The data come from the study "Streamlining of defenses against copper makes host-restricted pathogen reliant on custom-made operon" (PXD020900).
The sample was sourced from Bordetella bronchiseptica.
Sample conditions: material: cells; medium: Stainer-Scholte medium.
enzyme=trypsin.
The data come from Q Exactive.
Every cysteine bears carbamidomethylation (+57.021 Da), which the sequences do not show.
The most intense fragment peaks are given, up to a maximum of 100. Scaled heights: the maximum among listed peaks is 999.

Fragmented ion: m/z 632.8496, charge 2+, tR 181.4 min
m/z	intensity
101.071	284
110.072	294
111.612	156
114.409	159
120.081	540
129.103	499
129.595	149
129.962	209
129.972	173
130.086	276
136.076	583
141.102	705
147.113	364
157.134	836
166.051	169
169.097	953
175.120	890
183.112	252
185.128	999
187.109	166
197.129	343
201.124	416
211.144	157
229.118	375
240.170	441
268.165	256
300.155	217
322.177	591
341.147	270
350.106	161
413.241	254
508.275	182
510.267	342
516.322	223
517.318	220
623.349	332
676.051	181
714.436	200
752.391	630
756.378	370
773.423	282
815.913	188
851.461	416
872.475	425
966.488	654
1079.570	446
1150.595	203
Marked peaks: b_2 185.128 | y_1 175.120 | a_2 157.134 | y_8 966.488 | y_6 752.391 | immonium Y 136.076 | y_9 1079.570 | y_7 851.461 | y_4 510.267 | y_5 623.349 | b_4 413.241 | internal-ALD 300.155
Suggested sequence: LALDVEIATYR at M+1 (prob. 0.90) or [Gln->pyro-Glu]-QIPAVQELQQK (prob. 0.05)
Different peptides fit this precursor.
Neutral mass: 1263.685 Da (M+1 peak)